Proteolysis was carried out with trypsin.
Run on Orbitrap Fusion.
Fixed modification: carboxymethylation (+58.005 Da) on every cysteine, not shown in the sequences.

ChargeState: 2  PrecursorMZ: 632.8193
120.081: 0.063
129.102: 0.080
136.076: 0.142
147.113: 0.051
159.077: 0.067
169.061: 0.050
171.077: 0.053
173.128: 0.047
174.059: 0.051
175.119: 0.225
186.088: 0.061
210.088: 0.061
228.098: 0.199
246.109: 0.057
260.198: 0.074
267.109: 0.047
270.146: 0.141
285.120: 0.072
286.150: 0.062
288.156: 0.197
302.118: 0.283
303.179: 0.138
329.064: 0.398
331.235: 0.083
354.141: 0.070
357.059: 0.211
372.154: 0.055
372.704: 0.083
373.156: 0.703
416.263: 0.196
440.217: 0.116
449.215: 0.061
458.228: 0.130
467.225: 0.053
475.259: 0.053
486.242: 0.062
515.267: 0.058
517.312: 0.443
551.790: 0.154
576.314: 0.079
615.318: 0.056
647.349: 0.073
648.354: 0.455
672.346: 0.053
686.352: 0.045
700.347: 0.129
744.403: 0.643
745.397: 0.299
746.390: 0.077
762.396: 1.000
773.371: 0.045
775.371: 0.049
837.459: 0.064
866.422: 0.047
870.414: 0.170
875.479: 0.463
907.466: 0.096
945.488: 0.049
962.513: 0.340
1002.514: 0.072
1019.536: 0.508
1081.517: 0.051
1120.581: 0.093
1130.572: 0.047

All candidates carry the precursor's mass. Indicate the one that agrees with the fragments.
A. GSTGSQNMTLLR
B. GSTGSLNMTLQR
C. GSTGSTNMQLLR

Best fit: B

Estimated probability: 99%
Peak annotations: 762.396 [y6], 1019.536 [y9], 875.479 [y7], 648.354 [y5], 517.312 [y4], 962.513 [y8], 175.119 [y1], 228.098 [b3-H2O], 416.263 [y3], 551.790 [y10-H2O++], 303.179 [y2], 1120.581 [y10], 285.120 [b4-H2O], 1002.514 [y9-NH3], 159.077 [internal-TG], 286.150 [y2-NH3], 246.109 [b3], 372.154 [b5-H2O], 945.488 [y8-NH3]